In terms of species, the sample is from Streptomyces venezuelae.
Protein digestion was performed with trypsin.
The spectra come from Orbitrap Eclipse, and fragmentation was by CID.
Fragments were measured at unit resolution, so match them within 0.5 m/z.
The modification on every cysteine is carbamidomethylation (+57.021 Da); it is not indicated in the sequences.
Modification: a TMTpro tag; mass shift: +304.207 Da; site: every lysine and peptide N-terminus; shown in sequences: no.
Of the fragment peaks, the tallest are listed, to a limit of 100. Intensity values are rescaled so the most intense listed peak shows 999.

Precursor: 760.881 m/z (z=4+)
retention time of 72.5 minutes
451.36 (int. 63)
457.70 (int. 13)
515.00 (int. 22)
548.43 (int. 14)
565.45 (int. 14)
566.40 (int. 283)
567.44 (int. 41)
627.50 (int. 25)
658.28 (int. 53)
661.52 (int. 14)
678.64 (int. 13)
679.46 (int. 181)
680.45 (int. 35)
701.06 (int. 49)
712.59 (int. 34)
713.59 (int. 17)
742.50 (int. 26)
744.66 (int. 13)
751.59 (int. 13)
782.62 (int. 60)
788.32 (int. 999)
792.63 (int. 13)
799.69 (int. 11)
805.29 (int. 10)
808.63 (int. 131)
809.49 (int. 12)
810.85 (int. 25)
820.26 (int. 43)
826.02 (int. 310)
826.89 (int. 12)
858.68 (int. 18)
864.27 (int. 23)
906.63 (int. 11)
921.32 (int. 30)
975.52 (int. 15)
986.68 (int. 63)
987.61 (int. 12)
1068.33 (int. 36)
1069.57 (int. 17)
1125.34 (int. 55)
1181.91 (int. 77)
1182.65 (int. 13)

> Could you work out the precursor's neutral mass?
Take the m/z, subtract 1.00728, multiply what remains by 4, and you get 3039.495 Da.

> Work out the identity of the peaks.
451.36 (y1), 515.00 (b7^2), 566.40 (y2), 567.44 (y2 13C), 627.50 (b9^2), 679.46 (y3), 680.45 (y3 13C), 701.06 (b10^2), 742.50 (b4), 808.63 (b12^2), 986.68 (b15^2), 1068.33 (b16^2), 1181.91 (b18^2)

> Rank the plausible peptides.
* GHNEGDNPQFTNPQMYNLIDK: 99%

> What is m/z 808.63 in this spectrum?
m/z 808.63 is b12^2: the first 12 residues (GHNEGDNPQFTN), charge 2+.

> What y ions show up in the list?
y1, y2 and y3.

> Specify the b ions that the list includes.
b4, b7, b9, b10, b12, b15, b16 and b18.